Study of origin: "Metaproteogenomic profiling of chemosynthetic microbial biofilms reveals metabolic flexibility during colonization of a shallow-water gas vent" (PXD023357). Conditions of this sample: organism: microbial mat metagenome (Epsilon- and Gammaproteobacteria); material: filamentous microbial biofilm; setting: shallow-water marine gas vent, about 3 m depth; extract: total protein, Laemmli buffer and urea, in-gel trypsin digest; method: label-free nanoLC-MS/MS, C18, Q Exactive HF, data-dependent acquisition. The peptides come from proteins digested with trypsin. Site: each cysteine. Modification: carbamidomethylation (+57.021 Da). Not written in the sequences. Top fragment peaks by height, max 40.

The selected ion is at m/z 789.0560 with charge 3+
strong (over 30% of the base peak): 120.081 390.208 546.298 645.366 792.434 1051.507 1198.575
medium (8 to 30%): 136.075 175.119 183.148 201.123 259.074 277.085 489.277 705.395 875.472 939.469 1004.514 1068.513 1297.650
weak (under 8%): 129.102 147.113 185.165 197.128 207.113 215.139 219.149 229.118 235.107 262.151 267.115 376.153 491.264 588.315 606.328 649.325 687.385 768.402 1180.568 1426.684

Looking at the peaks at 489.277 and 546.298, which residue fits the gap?
The residue mass of glycine (G) is 57.021, which matches the gap of 57.021.

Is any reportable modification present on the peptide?
Yes - oxidation on M14.

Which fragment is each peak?
175.12: y1+, 262.15: y2+, 390.21: y4+, 489.28: y5+, 546.30: y6+, 645.37: y7+, 939.47: y9+, 1068.51: y10+, 197.13: b2+, 491.26: b4+, 705.40: b6+, 792.43: b7+, 1051.51: b10+, 1198.58: b11+, 1297.65: b12+, 1426.68: b13+, 875.47: y9-CH4SO+, 1004.51: y10-CH4SO+, 687.39: b6-H2O+, 1180.57: b11-H2O+, 201.12: int IS, 215.14: int TI, 229.12: int VE, 259.07: int EM(+15.99)-H2O, 277.09: int EM(+15.99), 376.15: int VEM(+15.99), 606.33: int PFFTI, 120.08: imm(F)

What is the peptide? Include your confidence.
1. VPFFTISGSDFVEM(+15.99)FVGVGASR (confidence 0.99)

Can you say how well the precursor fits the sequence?
Using the theoretical m/z of 789.0559, one obtains an error of +0.1 ppm.

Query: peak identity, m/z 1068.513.
The peak at m/z 1068.513 is the ion y10+, which here means the last 10 residues (EMFVGVGASR), charge 1+.